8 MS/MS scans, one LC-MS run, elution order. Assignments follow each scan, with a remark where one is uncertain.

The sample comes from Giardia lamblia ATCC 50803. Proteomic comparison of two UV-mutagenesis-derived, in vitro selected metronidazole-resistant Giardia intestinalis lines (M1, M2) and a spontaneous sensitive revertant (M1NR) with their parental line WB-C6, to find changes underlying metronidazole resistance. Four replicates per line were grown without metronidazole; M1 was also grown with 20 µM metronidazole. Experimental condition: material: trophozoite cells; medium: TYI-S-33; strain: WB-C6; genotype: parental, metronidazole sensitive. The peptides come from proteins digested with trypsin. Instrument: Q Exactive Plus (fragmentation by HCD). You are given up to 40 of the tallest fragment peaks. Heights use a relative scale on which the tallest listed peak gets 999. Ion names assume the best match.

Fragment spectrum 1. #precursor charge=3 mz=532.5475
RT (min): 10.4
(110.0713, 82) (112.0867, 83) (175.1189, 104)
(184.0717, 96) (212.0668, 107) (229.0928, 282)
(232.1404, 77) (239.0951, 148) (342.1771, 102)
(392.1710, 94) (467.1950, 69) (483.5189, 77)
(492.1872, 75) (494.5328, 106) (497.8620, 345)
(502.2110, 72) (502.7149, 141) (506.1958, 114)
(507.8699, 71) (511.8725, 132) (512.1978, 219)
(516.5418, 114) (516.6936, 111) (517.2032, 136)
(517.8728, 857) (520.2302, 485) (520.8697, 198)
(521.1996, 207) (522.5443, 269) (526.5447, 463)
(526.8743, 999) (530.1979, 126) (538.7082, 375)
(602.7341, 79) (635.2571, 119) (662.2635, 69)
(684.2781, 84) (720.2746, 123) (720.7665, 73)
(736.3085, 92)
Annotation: no assignments
Assignment: no peptide assigned

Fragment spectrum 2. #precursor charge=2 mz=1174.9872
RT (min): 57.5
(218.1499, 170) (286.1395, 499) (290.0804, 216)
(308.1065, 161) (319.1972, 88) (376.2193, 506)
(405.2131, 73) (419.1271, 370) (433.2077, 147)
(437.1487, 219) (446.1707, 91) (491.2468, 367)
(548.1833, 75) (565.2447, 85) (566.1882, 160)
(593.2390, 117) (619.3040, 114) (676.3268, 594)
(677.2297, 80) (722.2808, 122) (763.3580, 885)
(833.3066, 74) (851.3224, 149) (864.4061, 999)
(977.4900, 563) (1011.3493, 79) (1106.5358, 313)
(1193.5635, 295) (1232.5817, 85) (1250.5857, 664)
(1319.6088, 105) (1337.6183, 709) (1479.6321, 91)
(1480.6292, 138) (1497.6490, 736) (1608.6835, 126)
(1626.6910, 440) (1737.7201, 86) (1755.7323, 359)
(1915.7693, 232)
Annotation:
y2 +AK	218.1499
y3 +T	319.1972
y4 +G	376.2193
y5 +D	491.2468
y6 +Q	619.3040
y7 +G	676.3268
y8 +S	763.3580
y9 +T	864.4061
y10 +L	977.4900
y11 +E	1106.5358
y12 +S	1193.5635
y13 +G	1250.5857
y14 +S	1337.6183
y15 +C[+57.0215]	1497.6490
y16 +E	1626.6910
y17 +E	1755.7323
y18 +C[+57.0215]	1915.7693
b3 +GVE	286.1395
b4 +F	433.2077
b5 +C[+57.0215]	593.2390
b6 +E	722.2808
b7 +E	851.3224
b8 +C[+57.0215]	1011.3493
y13-18	1232.5817
y14-18	1319.6088
y15-18	1479.6321
y15-17	1480.6292
y16-18	1608.6835
y17-18	1737.7201
b7-18	833.3066
a4	405.2131
a5	565.2447
internal C[+57.0215]E	290.0804
internal FC[+57.0215]	308.1065
internal EFC[+57.0215]	437.1487
internal EFC[+57.0215]E	566.1882
Assignment: GVEFC[+57.0215]EEC[+57.0215]SGSELTSGQDGTAK selected as M+1 (confidence 0.99)
PTMs: carbamidomethylation on C5 and carbamidomethylation on C8 | Matched intensity: 95% | Backbone bonds with an ion: 18 of 21 | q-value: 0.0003 | Protein: VSP with INR (GL50803_0014586, A0A644F893) | Residues the ladder does not order: G1-E3, A21-K22

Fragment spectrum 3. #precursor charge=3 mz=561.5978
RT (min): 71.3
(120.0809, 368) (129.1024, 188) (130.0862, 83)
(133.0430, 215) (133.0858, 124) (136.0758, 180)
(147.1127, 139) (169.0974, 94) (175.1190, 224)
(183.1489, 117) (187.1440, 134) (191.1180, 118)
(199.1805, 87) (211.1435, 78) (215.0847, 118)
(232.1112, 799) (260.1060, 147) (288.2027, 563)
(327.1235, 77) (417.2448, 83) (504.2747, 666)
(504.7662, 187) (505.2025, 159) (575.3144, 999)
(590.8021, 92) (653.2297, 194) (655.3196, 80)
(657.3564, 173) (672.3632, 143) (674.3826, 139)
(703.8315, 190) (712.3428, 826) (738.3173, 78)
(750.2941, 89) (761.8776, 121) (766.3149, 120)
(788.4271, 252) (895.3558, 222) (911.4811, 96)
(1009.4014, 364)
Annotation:
y1 +R	175.1190
y2 +I	288.2027
y3 +E	417.2448
y4 +S	504.2747
y5 +A	575.3144
y6 +V	674.3826
y7 +N	788.4271
y11(2+)	655.3196
y12(2+) +N	712.3428
y13(2+) +V	761.8776
b2 +C[+57.0215]V	260.1060
b5 +NE[+21.9819]Q	653.2297
b6 +L	766.3149
b7 +E	895.3558
b8 +N	1009.4014
y6-17	657.3564
y12-17(2+)	703.8315
a1	133.0430
a2	232.1112
a6	738.3173
Assignment: C[+57.0215]VNEQLENVASEIR, carrying a sodium ion in place of a proton (+21.982 Da) at an undetermined site (confidence 0.90)

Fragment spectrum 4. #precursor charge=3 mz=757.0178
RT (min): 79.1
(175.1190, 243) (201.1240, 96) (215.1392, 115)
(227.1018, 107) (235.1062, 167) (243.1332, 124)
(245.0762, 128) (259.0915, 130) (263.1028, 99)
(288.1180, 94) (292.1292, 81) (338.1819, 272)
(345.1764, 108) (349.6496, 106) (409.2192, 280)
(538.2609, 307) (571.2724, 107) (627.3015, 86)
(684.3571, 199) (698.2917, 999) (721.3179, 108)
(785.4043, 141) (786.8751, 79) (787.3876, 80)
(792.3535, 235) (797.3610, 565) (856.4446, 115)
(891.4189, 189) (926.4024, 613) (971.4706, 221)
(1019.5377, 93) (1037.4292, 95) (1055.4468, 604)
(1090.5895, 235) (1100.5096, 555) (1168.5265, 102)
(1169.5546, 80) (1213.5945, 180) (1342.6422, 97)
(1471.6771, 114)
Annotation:
y1 +R	175.1190
y2 +Y	338.1819
y3 +A	409.2192
y4 +E	538.2609
y5 +C[+57.0215]	698.2917
y5(2+)	349.6496
y6 +V	797.3610
y7 +E	926.4024
y8 +E	1055.4468
y9 +L	1168.5265
b3 +KTD	345.1764
b5 +PE	571.2724
b6 +L	684.3571
b7 +T	785.4043
b8 +A	856.4446
b9 +D	971.4706
b10 +E	1100.5096
b11 +L	1213.5945
b12 +E	1342.6422
b13 +E	1471.6771
y8-18	1037.4292
internal LT	215.1392
internal PE	227.1018
internal AY	235.1062
internal EL	243.1332
internal DE	245.0762
internal EE	259.0915
internal TAD	288.1180
internal PELTAD	627.3015
Assignment: KTDPELTADELEEVC[+57.0215]EAYR selected as M+1 (confidence 0.99)
PTMs: carbamidomethylation on C15 | Matched intensity: 84% | Backbone bonds with an ion: 15 of 18 | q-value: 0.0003 | Residues the ladder does not order: K1-D3, P4-E5

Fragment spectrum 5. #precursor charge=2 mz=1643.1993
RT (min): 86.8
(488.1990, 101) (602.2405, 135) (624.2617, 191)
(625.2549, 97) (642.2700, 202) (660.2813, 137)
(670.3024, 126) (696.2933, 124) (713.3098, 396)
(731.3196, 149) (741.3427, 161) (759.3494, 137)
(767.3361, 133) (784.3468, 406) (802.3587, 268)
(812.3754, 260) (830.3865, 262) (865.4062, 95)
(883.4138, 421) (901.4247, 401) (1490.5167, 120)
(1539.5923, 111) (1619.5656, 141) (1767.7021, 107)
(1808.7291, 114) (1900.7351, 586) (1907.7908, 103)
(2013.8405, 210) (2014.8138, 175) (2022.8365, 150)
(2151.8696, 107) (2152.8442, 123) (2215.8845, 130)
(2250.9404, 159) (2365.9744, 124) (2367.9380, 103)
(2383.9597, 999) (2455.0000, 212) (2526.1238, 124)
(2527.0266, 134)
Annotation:
y12	1490.5167
y13 +E	1619.5656
y16 +PAL	1900.7351
y19 +SDL	2215.8845
y21 +PA	2383.9597
y22 +A	2455.0000
b8	759.3494
b9 +A	830.3865
b10 +A	901.4247
y21-18	2365.9744
b7-18	670.3024
b8-18	741.3427
b9-18	812.3754
b10-18	883.4138
Assignment: VSLGDDTAAAPASDLPALEEC[+57.0215]HDEEDVDEVD selected as M+1 (confidence 0.90)
PTMs: carbamidomethylation on C21 | Matched intensity: 50% | Backbone bonds with an ion: 7 of 30 | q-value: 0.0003 | Protein: Heat shock protein 90 (GL50803_0098054, A0A644F9H9) | Residues the ladder does not order: V1-A8, P11-A12, S13-L15, P16-L18, E20-D31

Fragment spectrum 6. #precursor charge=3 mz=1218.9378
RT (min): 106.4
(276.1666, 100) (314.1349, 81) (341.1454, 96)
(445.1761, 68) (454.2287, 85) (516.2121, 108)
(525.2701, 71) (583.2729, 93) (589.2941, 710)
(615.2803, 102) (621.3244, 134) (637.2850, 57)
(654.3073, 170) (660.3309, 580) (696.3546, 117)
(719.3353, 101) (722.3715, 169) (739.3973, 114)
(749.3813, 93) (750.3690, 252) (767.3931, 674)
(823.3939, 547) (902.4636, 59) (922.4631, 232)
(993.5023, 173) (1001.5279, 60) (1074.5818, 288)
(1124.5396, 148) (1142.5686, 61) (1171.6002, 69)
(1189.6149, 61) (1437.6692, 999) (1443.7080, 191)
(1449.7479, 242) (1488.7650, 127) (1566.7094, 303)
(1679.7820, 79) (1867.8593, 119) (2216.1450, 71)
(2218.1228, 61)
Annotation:
y2 +TR	276.1666
y5 +PSE	589.2941
y6 +A	660.3309
y7 +Y	823.3939
y8 +V	922.4631
y9 +A	993.5023
y10 +M	1124.5396
y13 +PSE	1437.6692
y13(2+)	719.3353
y14 +E	1566.7094
y15 +L	1679.7820
y17 +ST	1867.8593
y27(2+)	1443.7080
b5	525.2701
b6 +E	654.3073
b7 +L	767.3931
b10 +PPL	1074.5818
b14	1488.7650
b21	2216.1450
b6-17	637.2850
b7-18	749.3813
b7-17	750.3690
a7	739.3973
internal PTD	314.1349
internal PEN	341.1454
internal PSEM	445.1761
internal PENL	454.2287
internal PSEMA	516.2121
internal PENLE	583.2729
internal PSEMAV	615.2803
internal PPLPTD	621.3244
internal PENLEL	696.3546
Assignment: APENLELPPLPTDTPTVSTLEPSEMAVYAPSETR selected as M+2 (confidence 0.90)
PTMs: none | Matched intensity: 90% | Backbone bonds with an ion: 16 of 33 | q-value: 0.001 | Protein: Kinase, NEK (GL50803_0011390, A8BH18) | Residues the ladder does not order: A1-L5, P8-L10, P11-T14, P15-V17, S18-T19, P22-E24, P30-E32, T33-R34

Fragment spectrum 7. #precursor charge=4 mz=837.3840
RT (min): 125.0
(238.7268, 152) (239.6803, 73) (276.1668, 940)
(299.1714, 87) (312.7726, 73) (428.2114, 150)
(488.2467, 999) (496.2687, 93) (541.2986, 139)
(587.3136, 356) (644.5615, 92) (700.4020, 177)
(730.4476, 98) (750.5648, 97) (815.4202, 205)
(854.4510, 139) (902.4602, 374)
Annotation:
y2 +TR	276.1668
y4 +PD	488.2467
y5 +V	587.3136
y6 +L	700.4020
y7 +D	815.4202
y8 +S	902.4602
b3 +NLA	299.1714
b4 +E	428.2114
b5 +I	541.2986
b8-18	854.4510
Assignment: NLAEIMTVLSDNSEHFGDYC[+57.0215]FSDLVPDTR selected as M+1 (confidence 0.90)
PTMs: carbamidomethylation on C20 | Matched intensity: 84% | Backbone bonds with an ion: 9 of 28 | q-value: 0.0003 | Protein: Giardin subunit gamma (P38413) | Residues the ladder does not order: N1-A3, M6-F21, P26-D27, T28-R29

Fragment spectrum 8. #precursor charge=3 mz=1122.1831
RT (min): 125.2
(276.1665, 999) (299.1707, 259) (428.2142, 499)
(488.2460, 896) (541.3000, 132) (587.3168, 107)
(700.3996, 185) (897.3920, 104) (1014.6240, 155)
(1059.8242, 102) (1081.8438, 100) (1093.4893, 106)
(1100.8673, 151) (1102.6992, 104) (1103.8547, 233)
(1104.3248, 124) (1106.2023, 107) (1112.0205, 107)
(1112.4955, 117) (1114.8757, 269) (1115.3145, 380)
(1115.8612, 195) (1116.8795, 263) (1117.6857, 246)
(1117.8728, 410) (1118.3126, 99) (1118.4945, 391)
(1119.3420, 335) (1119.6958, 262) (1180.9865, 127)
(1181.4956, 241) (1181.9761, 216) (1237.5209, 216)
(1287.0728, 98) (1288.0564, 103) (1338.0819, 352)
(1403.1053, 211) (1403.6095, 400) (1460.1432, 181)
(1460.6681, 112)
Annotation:
y2 +TR	276.1665
y4 +PD	488.2460
y5 +V	587.3168
y6 +L	700.3996
y20(2+)	1180.9865
y21(2+) +L	1237.5209
y22(2+) +V	1287.0728
b3 +NLA	299.1707
b4 +E	428.2142
b5 +I	541.3000
y20(2+) M+1	1181.4956
Assignment: NLAEIM[+15.9949]TVLSDNSEHFGDYC[+57.0215]FSDLVPDTR selected as M+3 (confidence 0.90)
PTMs: oxidation on M6 and carbamidomethylation on C20 | Matched intensity: 39% | Backbone bonds with an ion: 10 of 28 | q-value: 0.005 | Protein: Giardin subunit gamma (P38413) | Residues the ladder does not order: N1-A3, M6-T7, S10-D23, P26-D27, T28-R29